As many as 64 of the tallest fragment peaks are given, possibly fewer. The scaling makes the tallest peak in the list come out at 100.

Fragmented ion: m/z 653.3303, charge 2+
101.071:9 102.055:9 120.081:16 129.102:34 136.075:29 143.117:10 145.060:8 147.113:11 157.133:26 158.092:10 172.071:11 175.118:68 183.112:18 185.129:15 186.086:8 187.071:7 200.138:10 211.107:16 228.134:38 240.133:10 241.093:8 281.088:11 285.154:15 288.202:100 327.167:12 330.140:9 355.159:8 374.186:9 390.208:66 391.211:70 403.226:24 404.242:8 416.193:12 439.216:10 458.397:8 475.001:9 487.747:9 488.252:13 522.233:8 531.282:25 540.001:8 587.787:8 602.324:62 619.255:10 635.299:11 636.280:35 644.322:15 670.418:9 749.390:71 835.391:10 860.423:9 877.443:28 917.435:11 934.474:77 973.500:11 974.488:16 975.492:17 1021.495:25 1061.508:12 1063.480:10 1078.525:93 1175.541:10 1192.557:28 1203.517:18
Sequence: INGSGQFAQDIR (confident)
Explained intensity: 59%
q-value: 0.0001
Precursor neutral mass: 1304.646 Da
Order not fixed by the main ion series: none
Annotated peaks:
- y1, 175.12
- y2, 288.20
- y3, 403.23
- y4, 531.28
- y5, 602.32
- y6, 749.39
- y7, 877.44
- y8, 934.47
- y9, 1021.50
- y10, 1078.53
- y11, 1192.56
- b2, 228.13
- b3, 285.15
- y1-NH3, 158.09
- y7-NH3, 860.42
- y8-NH3, 917.44
- y10-NH3, 1061.51
- y11-NH3, 1175.54
- y11-H2O++, 587.79
- b2-NH3, 211.11
- b4-NH3, 355.16
- a2, 200.14
- p-H2O++, 644.32
- internal GS, 145.06
- internal NG, 172.07
- internal GQ, 186.09
- internal GSGQ, 330.14
- imm. Q, 101.07
- imm. F, 120.08

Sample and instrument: Taxon: Marchantia polymorpha. Digest: trypsin. Fragment spectra were generated by HCD and measured on Q Exactive Plus.